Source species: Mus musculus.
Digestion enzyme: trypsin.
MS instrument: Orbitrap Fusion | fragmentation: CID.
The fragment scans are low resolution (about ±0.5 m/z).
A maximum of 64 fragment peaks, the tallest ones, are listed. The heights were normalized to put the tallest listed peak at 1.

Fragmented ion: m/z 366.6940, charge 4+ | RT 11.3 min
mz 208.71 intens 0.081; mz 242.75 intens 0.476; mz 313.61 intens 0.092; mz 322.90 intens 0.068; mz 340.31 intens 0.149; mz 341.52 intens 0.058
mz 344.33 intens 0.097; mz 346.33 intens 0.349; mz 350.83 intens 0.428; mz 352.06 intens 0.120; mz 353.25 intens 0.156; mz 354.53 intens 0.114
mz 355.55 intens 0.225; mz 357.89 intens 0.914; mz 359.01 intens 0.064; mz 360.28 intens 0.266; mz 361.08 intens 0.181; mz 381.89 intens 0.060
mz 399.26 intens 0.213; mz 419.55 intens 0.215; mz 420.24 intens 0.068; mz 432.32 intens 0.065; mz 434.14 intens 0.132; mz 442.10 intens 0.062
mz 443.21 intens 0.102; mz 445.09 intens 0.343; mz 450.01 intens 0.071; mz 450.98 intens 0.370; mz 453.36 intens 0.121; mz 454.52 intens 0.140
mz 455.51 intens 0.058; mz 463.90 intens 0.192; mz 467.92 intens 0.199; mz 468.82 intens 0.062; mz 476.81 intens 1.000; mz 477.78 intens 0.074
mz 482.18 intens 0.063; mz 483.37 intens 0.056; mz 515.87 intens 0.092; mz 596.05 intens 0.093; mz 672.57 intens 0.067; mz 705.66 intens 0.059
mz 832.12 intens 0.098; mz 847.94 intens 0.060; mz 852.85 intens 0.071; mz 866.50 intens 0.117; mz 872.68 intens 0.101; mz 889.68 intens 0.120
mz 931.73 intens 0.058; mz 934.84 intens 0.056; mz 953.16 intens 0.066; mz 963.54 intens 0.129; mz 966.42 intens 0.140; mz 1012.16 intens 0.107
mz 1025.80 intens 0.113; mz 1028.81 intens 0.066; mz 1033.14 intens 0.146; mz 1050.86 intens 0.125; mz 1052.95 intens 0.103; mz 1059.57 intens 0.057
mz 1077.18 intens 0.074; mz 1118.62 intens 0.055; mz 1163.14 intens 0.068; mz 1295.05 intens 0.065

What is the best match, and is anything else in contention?
LRELNKEM[Oxidation]ASEK
Reliability: 0.95

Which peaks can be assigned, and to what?
  313.61 b5^2
  344.33 b8^3
  355.55 y6^2
  399.26 b3
  419.55 y7^2
  434.14 y4
  445.09 y11-H2O^3
  450.98 y11^3
  467.92 y8-H2O^2
  476.81 y8^2
  515.87 b8^2

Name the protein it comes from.
Ribosome-binding protein 1 (Rrbp1, Q99PL5), residues 926 to 937.

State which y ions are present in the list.
y4, y6, y7, y8 and y11.

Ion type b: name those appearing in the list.
b3, b5 and b8.